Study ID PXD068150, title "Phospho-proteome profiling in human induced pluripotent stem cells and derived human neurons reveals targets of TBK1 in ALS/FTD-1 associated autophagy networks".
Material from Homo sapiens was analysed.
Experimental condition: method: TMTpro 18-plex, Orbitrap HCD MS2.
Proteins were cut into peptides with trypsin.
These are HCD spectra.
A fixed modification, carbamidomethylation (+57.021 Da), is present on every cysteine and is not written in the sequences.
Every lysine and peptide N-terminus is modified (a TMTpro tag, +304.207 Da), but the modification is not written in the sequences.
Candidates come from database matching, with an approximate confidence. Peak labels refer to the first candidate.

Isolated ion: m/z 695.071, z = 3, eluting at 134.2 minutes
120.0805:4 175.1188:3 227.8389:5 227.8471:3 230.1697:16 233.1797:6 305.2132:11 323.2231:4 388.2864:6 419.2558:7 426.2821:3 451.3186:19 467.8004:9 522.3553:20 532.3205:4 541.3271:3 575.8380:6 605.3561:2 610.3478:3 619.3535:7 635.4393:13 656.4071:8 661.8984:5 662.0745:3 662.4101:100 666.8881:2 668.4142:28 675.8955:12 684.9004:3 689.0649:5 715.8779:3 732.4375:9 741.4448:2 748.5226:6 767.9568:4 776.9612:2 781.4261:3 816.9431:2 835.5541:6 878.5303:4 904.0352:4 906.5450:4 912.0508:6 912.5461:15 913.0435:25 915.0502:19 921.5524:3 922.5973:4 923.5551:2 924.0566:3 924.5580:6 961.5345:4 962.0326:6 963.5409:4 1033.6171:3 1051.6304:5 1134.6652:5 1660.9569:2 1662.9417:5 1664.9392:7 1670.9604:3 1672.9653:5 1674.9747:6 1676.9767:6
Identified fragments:
ion	m/z
precursor-H3PO4^3	662.4101
y2	522.3553
y1	451.3186
y3	635.4393
b7-H3PO4^2	675.8955
cleaved tag	305.2132
b8-H3PO4^2	732.4375
b3-H3PO4^2	467.8004
y9	1664.9392
b1	419.2558
b6-H3PO4^2	619.3535
b5-H3PO4^2	575.8380
y5	835.5541
y4	748.5226
y7	1051.6304
y8-H3PO4	1134.6652
precursor-H2O^3	689.0649
b9-H3PO4^2	767.9568
b4-H3PO4^2	532.3205
b2^2	426.2821
b7-H2O^2	715.8779
b8^2	781.4261
y7-H2O	1033.6171
b9^2	816.9431
Likeliest peptide: NKT(ph)ESSLLAK
Conf.: secure
Elemental formula: C70[13C]21H159N16[15N]6O29P | Monoisotopic mass: 2082.1908 Da | Protein's organism: Homo sapiens | Precursor neutral mass: 2082.191 Da